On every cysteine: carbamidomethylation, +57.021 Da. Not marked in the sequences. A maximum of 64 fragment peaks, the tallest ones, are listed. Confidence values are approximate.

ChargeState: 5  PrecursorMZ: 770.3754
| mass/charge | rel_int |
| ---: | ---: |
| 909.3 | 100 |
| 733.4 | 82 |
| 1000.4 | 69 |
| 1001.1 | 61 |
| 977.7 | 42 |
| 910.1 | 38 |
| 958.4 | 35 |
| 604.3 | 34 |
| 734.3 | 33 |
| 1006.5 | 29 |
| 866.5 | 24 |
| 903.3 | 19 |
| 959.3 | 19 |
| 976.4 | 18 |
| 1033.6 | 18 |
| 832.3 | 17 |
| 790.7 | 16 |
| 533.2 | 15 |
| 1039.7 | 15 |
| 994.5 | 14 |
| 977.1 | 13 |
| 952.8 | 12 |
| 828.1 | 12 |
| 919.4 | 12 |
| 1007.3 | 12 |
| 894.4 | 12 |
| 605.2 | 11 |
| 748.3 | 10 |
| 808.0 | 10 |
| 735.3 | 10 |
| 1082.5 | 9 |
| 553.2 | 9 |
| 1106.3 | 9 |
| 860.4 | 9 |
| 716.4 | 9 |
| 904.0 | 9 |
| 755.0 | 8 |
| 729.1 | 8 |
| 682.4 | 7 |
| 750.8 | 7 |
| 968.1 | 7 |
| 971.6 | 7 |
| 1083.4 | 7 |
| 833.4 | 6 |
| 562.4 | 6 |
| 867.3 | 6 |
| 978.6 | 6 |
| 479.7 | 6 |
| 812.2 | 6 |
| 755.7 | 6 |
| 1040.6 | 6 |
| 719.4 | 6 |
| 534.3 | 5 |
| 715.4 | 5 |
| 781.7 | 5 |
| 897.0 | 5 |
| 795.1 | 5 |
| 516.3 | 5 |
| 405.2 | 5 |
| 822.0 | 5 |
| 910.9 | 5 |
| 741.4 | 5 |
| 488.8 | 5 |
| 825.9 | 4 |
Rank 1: EFGGKPEDEQLHVLPLYKVSDVDEFGSVEAQEEK
Confidence: near certain
Modifications: none
Molecular formula: C171H259N41O60
Calculated monoisotopic mass: 3846.8476 Da
Error: -1.8 ppm
Backbone bonds with an ion: 10 of 33
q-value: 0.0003
From protein: Methylcytosine dioxygenase TET2 (TET2, Q6N021)
Order not shown by the fragments: E1-D8, E9-Y17, K18-E24, E32-K34
Peak assignments: y3 = 405.2 | y9++ = 488.8 | y4-NH3 = 516.3 | y4 = 533.2 | y4 M+1 = 534.3 | y10++ = 562.4 | y5 = 604.3 | y5 M+1 = 605.2 | y6 = 733.4 | y6 M+1 = 734.3 | y22+++ or b22+++ = 828.1 | y7 = 832.3 | y7 M+1 = 833.4 | b8 = 860.4 | b24+++ = 909.3 | y8 = 919.4 | b25+++ or y9-H2O = 958.4 | y9 = 976.4 | b17++ = 977.1

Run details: Digested with trypsin. Peptides were fragmented with CID and the spectra were recorded on LTQ Orbitrap Elite. Fragment m/z values are accurate only to about 0.5.